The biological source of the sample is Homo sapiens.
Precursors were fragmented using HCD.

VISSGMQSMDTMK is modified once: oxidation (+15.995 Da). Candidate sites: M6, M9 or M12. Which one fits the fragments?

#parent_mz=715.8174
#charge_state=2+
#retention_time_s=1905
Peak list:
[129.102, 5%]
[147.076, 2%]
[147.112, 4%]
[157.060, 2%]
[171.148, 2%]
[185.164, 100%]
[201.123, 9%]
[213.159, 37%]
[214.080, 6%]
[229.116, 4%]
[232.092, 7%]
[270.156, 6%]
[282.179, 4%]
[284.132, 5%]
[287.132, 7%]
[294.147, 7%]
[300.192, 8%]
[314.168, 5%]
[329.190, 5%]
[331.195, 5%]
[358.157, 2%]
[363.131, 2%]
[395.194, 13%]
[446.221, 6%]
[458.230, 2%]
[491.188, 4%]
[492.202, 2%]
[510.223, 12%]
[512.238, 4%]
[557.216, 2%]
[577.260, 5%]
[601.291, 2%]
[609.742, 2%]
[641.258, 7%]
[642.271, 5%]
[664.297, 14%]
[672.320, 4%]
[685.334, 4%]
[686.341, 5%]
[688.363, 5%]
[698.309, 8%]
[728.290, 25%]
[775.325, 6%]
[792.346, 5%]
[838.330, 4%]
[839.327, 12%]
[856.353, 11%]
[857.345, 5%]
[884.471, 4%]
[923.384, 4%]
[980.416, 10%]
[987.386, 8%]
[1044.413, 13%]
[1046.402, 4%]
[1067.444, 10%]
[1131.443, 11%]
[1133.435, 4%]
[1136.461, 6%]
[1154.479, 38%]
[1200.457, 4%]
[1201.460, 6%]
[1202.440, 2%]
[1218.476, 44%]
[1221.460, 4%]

A fit to y2 at 294.147, y3 at 395.194 and y4 at 510.223 is obtained with M12 and not with M9. The evidence from y3 at 395.194, y4 at 510.223 and y6 at 728.290 fits M12 and not M6. The modification sits at M12, so the peptide is VISSGMQSMDTM(+15.99)K.

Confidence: very high, 99%
Peaks accounted for: {"a2": 185.16, "y11": 1218.48, "y11-CH4SO": 1154.48, "b2": 213.16, "y6": 728.29, "y6-CH4SO": 664.30, "y9": 1044.41, "y3": 395.19, "y7-NH3": 839.33, "y4": 510.22, "y10": 1131.44, "y7": 856.35, "y10-CH4SO": 1067.44, "y9-CH4SO": 980.42, "internal-IS": 201.12, "b3": 300.19, "y8": 987.39, "internal-SSG": 232.09, "y2": 294.15, "y5": 641.26, "internal-SSG-H2O": 214.08, "y4-CH4SO": 446.22, "y11-NH3": 1201.46, "y1-H2O": 129.10, "y3-CH4SO": 331.20, "y5-CH4SO": 577.26, "b7-H2O": 685.33, "y11-H2O": 1200.46, "y1": 147.11, "b3-H2O": 282.18, "internal-SSGM": 363.13, "y11++": 609.74, "y10-H2O++": 557.22}